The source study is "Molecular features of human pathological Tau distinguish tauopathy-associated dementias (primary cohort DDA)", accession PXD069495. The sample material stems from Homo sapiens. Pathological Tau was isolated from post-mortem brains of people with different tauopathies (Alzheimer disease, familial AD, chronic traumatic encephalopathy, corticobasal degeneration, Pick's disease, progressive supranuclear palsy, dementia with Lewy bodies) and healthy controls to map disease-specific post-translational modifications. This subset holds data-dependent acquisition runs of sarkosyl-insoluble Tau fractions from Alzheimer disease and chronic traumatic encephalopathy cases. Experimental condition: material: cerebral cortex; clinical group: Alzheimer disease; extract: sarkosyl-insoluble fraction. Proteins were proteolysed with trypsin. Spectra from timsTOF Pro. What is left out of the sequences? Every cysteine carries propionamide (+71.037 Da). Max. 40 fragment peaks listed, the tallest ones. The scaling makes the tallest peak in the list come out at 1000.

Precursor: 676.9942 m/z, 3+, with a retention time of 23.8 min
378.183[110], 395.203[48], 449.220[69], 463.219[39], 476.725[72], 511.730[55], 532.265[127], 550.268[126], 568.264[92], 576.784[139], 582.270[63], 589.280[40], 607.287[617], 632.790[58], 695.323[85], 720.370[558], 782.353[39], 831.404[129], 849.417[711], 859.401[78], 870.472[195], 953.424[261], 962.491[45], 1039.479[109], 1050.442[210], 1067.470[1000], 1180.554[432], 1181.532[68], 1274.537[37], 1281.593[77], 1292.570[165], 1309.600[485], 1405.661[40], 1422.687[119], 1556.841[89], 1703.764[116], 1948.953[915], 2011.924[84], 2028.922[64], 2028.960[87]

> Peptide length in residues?
The peptide has 19 residues.

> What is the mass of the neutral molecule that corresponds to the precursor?
The expression (m/z − 1.00728) × 3 evaluates to 2027.961 Da.

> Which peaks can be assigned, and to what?
y3 (378.183); b4 (395.203); y4 (449.220); b5 (532.265); y5 (550.268); b11-NH3²⁺ (582.270); y6-H2O (589.280); y6 (607.287); b6 (695.323); y7 (720.370); b7 (782.353); y8-H2O (831.404); y8 (849.417); b9 (953.424); y9 (962.491); a10 (1039.479); b10-NH3 (1050.442); b10 (1067.470); b11 (1180.554); a12 (1281.593); b12-NH3 (1292.570); b12 (1309.600); b13-NH3 (1405.661); b13 (1422.687); p (2028.960)

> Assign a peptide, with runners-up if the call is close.
TGVHHYSGNNIELGTACGK 99%